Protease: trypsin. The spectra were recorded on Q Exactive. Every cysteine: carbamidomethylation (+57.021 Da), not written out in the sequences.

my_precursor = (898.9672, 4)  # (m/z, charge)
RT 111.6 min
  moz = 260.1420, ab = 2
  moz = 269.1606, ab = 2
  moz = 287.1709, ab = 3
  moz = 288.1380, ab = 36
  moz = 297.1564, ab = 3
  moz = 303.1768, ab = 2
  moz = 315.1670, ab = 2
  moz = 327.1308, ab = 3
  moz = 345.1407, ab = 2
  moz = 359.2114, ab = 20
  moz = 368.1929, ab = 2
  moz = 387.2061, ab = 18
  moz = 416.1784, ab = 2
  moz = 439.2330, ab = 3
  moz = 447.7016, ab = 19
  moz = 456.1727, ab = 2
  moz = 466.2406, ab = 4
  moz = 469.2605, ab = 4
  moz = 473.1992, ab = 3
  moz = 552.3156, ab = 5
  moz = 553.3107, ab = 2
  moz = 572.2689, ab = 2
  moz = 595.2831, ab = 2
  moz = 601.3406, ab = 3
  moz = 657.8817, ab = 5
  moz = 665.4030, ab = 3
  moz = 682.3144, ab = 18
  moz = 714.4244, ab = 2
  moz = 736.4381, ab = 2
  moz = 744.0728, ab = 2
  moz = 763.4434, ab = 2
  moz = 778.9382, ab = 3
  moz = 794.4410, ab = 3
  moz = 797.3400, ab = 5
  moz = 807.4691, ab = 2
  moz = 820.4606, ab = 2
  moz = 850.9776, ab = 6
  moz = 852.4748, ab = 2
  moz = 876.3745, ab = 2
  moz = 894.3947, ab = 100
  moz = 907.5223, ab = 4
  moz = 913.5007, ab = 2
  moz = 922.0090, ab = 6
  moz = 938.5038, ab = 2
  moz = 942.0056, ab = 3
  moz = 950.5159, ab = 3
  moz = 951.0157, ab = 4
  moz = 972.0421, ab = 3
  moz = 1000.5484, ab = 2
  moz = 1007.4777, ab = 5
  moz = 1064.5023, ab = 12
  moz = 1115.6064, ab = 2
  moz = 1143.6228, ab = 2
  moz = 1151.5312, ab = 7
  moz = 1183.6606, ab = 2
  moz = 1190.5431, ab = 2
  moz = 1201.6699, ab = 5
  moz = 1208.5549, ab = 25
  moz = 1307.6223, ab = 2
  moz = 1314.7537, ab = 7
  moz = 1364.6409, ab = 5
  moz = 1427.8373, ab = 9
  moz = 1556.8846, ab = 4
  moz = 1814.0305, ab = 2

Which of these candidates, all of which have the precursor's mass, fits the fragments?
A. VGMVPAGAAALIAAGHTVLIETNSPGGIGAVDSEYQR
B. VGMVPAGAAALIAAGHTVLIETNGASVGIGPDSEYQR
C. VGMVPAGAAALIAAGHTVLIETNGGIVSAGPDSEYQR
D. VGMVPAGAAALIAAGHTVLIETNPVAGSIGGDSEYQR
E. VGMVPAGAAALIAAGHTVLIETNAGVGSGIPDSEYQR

(E)
b and y ions matched: 13 for A, 18 for B, 16 for C, 13 for D and 22 for E.

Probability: 99%
Peak assignments:
  303.1768 y2
  466.2406 y3
  595.2831 y4
  682.3144 y5
  797.3400 y6
  894.3947 y7
  447.7016 y7^2
  1007.4777 y8
  1064.5023 y9
  1151.5312 y10
  1208.5549 y11
  1307.6223 y12
  1364.6409 y13
  288.1380 b3
  387.2061 b4
  938.5038 b11
  794.4410 b18^2
  850.9776 b19^2
  1814.0305 b20
  907.5223 b20^2
  972.0421 b21^2
  1143.6228 b25^2
  1190.5431 y11-H2O
  260.1420 a3
  359.2114 a4
  297.1564 int. PAGA
  315.1670 int. GSGI
  327.1308 int. ETN-H2O
  345.1407 int. ETN
  368.1929 int. PAGAA
  416.1784 int. ETNA
  439.2330 int. PAGAAA